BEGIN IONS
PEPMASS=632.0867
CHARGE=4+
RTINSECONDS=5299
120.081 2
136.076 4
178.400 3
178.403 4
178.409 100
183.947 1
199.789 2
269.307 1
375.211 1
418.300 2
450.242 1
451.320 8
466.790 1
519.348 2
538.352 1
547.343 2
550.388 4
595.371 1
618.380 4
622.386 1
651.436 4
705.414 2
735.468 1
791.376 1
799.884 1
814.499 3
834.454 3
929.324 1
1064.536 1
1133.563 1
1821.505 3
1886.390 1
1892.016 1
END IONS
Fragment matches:
y1: 451.320
y2: 550.388
y3: 651.436
y4: 814.499
b1: 418.300
b2: 547.343
b3: 618.380
b4: 705.414
b5: 834.454
b7: 1064.536
b8-H2O: 1133.563
a2: 519.348
imm. F: 120.081
imm. Y: 136.076
Rank 1: [TMTpro]-LEASETESFGNEIYTVK[TMTpro] 99%
Cleavages seen: 10 of 16 | Taxon: Homo sapiens | Measured neutral mass: 2524.318 Da | Stretches of unproven order: T6-E7, S8-I13

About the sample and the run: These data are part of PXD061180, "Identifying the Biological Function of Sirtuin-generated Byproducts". Sample source (organism): Homo sapiens. Sample conditions: strain: HCT116; material: cell lysate; extract: soluble fraction after 48-58 °C heat gradient; multiplexed treatments: water control, O-acetyl-ADP-ribose, ADP-ribose, nicotinamide, NAD, AMP (1 mM each). Digest: trypsin. The fragmentation method was HCD, and the measurements were made on Orbitrap Fusion Lumos.